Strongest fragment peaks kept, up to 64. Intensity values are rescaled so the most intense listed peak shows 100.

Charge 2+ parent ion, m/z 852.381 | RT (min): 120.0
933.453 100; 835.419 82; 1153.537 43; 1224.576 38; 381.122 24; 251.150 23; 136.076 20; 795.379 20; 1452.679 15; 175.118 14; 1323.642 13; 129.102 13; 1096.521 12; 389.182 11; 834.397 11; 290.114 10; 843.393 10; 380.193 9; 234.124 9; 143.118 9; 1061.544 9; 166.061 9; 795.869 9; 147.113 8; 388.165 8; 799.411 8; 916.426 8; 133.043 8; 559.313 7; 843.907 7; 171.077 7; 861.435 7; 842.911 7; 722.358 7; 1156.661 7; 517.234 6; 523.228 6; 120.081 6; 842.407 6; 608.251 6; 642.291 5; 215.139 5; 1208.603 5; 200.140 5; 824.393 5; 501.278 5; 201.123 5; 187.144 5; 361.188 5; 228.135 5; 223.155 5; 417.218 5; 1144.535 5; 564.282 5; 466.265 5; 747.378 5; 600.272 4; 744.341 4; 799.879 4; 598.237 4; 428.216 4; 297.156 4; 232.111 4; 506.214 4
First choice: YGC[+57.0215]VAGYPNGTFAGNR
Certainty: almost certain
Calculated monoisotopic mass: 1702.7522 Da; Matched intensity: 45%; Bonds covered: 9 of 15; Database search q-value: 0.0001
Matched peaks:
m/z 120.081: imm(F)
m/z 133.043: imm(C(cam))
m/z 136.076: imm(Y)
m/z 175.118: y1
m/z 228.135: internal VAG
m/z 381.122: b3
m/z 388.165: internal GC[+57.0215]VA
m/z 389.182: internal AGYP
m/z 417.218: y4
m/z 564.282: y5
m/z 608.251: b6
m/z 722.358: y7
m/z 916.426: y9-NH3
m/z 933.453: y9
m/z 1096.521: y10
m/z 1153.537: y11
m/z 1224.576: y12
m/z 1323.642: y13

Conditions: Conditions of this sample: organism: Synechococcus; treatment: cyanophage infection. Protein cleavage by trypsin. Instrument = Q Exactive; fragmentation = HCD.